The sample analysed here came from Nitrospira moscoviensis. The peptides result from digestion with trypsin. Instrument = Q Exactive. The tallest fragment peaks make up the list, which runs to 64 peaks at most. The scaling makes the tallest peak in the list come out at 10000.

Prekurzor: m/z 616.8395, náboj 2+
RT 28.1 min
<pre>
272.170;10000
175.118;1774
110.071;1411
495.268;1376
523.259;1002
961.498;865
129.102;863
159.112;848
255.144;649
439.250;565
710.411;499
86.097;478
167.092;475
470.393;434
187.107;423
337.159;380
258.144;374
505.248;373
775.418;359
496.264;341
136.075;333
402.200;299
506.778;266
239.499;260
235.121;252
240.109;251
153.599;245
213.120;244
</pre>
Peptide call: SVAAGHPLIDPR (highly likely)
Elemental formula: C54H89N17O16 | Error: -2.3 ppm | Matched intensity: 82% | Bonds covered: 5 of 11 | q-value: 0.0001 | Protein: Transcriptional regulatory protein DevR (DosR) (devR, A0A0K2G7M3) | Taxon: Nitrospira moscoviensis | Precursor neutral mass: 1231.664 Da | Order taken from the database: S1-V2, A4-H6, P7-D10
Fragment matches:
m/z 86.097: imm L/I
m/z 110.071: imm H
m/z 159.112: a2
m/z 175.118: y1
m/z 187.107: b2
m/z 255.144: y2-NH3
m/z 258.144: b3
m/z 272.170: y2
m/z 337.159: int(AAGH)
m/z 439.250: int(PLID)
m/z 495.268: a6
m/z 505.248: b6-H2O
m/z 523.259: b6
m/z 710.411: y6
m/z 961.498: b10